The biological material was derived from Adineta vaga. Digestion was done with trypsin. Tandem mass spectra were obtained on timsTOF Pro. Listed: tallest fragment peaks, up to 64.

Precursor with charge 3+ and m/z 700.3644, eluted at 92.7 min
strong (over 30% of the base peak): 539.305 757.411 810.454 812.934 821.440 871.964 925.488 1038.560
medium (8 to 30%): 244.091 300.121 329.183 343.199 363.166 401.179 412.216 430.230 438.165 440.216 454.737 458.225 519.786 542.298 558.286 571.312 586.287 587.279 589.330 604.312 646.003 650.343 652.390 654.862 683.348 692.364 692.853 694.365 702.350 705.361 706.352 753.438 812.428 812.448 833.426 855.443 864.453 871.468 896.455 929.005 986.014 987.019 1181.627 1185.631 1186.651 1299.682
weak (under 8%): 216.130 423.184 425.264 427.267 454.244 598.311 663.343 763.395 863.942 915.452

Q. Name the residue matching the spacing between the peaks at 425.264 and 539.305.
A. The observed gap, 114.041, agrees with the residue mass of asparagine (N), 114.043.

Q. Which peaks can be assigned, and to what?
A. b3 (244.091); LTN internal (329.183); LTQ internal (343.199); TNF internal (363.166); y3 (425.264); a5 (430.230); b5-H2O (440.216); y8-H2O 2+ (454.244); y8-NH3 2+ (454.737); b5 (458.225); y9 2+ (519.786); y4 (539.305); a6 (558.286); b6 (586.287); y11 2+ (650.343); y5 (652.390); y12-NH3 2+ (692.364); prec-H2O 3+ (694.365); y6 (753.438); y13 2+ (757.411); y7 (810.454); y14-H2O 2+ (812.428); y14-NH3 2+ (812.934); y14 2+ (821.440); y15 2+ (871.964); b9-H2O (896.455); y8 (925.488); y17 2+ (986.014); y9 (1038.560); y10 (1185.631); y11 (1299.682)

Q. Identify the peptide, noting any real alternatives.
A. GADLTQLTNFLDGTLNHIR
Assignment confidence: 0.99

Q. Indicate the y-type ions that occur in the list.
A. y3, y4, y5, y6, y7, y8, y9, y10, y11, y13, y14, y15 and y17.

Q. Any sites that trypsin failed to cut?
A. No, none.

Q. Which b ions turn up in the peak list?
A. b3, b5 and b6.